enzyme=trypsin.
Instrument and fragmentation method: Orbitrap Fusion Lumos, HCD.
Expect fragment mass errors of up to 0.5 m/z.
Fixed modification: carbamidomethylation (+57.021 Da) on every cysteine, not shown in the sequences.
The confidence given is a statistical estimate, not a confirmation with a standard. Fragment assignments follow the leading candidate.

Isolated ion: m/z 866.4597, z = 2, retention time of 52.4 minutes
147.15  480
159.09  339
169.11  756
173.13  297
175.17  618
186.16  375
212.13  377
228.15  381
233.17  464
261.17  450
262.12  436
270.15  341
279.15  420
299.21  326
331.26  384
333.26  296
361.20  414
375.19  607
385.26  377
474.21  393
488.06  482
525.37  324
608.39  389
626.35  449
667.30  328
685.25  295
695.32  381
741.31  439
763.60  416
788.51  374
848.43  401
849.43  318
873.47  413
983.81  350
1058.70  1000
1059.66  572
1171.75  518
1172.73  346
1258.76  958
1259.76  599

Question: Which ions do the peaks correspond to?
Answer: 1058.70 y(10) | 1258.76 y(12) | 175.17 y(1) | 375.19 b(3) | 1259.76 y(12) isotope | 1059.66 y(10) isotope | 1171.75 y(11) | 233.17 a(2) | 261.17 b(2) | 361.20 y(3) | 873.47 y(8) | 474.21 b(4) | 1172.73 y(11) isotope

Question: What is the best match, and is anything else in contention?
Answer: LFNVSLGQGQEVVADR - confident